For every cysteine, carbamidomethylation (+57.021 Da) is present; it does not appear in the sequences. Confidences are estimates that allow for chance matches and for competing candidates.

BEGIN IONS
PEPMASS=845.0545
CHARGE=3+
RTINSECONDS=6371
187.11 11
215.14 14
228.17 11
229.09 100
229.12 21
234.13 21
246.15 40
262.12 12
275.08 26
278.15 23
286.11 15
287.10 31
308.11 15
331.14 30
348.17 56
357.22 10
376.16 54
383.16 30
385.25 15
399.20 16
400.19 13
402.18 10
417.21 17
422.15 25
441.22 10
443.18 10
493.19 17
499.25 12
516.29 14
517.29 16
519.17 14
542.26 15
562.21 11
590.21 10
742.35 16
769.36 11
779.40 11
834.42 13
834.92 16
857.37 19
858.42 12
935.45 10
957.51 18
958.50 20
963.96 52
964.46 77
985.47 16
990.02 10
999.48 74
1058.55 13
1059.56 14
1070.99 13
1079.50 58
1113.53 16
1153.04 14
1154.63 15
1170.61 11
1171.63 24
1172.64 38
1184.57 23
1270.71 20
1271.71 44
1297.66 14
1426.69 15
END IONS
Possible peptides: {"GGNFCAGSDLQELAQKDAETYMK": "confident, 99%"}
Elemental formula: C106H165N29O39S2
Error: +6.1 ppm
Bonds covered: 16 of 22
Protein: Uncharacterized protein (NEMVEDRAFT_v1g175175, A7SWZ6)
Residues: 82-104
Protein's organism: Nematostella vectensis
Measured neutral mass: 2532.142 Da
Residues whose order the peaks leave open: G1-N3, S8-D9, L10-Q11, A18-E19, M22-K23
Matched peaks:
- b3, 229.09
- internal-DL, 229.12
- internal-NF-CO, 234.13
- internal-NF, 262.12
- y2, 278.15
- internal-FC, 308.11
- a4, 348.17
- b4, 376.16
- internal-NFC, 422.15
- y3, 441.22
- internal-NFCA, 493.19
- b5-NH3, 519.17
- y4, 542.26
- b6-NH3, 590.21
- y6, 742.35
- y13-NH3++, 769.36
- y14++, 834.42
- y14++ 13C, 834.92
- y7, 857.37
- y16++, 935.45
- y17++, 963.96
- y17++ 13C, 964.46
- y8, 985.47
- y18++, 999.48
- y19-NH3++, 1070.99
- y19++, 1079.50
- y9, 1113.53
- y20++, 1153.04
- y10, 1184.57
- y11, 1297.66
- y12, 1426.69

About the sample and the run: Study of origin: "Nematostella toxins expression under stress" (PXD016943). Species sampled: Nematostella vectensis. Sample conditions: material: whole polyps (3 females pooled); strain: North Carolina population; treatment: control (20 °C, normal conditions). Enzyme: trypsin. Fragmentation was carried out by HCD, with Q Exactive as the instrument.